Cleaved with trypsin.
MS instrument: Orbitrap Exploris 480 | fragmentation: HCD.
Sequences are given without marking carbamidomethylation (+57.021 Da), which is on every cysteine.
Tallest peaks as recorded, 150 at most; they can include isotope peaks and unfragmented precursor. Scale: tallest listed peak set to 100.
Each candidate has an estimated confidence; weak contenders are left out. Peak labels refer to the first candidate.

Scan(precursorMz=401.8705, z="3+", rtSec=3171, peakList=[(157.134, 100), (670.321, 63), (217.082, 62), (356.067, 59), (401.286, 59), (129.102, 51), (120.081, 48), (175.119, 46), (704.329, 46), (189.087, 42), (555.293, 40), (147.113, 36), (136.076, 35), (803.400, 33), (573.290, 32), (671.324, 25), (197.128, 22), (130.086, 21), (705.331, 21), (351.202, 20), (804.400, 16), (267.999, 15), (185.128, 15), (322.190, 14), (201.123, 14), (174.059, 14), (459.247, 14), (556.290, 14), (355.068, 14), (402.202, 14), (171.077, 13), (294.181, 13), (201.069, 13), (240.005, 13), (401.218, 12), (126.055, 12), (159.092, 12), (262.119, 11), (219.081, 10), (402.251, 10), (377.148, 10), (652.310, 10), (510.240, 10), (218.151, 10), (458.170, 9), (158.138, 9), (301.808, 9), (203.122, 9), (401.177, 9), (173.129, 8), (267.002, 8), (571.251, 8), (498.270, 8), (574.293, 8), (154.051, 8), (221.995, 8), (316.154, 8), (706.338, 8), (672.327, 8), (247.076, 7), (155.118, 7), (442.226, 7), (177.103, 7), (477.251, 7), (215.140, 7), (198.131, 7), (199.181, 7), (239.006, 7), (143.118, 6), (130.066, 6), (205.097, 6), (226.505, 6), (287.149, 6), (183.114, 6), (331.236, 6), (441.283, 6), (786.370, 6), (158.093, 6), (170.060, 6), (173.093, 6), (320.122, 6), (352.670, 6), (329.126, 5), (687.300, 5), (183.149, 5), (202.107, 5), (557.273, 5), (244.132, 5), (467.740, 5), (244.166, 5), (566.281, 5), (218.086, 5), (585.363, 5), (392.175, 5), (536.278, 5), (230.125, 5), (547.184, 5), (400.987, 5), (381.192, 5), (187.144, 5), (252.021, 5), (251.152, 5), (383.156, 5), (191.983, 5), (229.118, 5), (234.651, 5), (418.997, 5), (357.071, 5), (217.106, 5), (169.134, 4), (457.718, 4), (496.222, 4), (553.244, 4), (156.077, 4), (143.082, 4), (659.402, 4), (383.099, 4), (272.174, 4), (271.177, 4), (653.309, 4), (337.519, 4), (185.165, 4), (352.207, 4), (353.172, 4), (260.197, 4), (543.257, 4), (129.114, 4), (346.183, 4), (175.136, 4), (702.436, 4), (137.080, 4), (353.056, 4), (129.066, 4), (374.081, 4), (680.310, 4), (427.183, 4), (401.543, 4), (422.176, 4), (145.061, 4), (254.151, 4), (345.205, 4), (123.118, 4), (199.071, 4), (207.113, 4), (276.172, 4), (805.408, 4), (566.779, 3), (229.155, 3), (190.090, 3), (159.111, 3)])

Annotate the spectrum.
y1 175.119, y2 322.190, y3 459.247, y3++ 230.125, y4 573.290, y4++ 287.149, y5 704.329, y5++ 352.670, y6 803.400, y8++ 510.240, b2 185.128, y1-NH3 158.093, y3-NH3 442.226, y5-NH3 687.300, y6-NH3 786.370, y7-H2O++ 457.718, b3-H2O 254.151, a2 157.134, a3 244.166, F immonium 120.081, R immonium 129.114, a2 13C 158.138, y5++ 13C 353.172, y4 13C 574.293, y5 13C 705.331, y5 13C2 706.338, y6 13C 804.400, y6 13C2 805.408

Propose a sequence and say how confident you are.
AISEVMNHFR
Posterior probability: 0.99

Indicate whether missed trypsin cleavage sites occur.
The peptide contains none.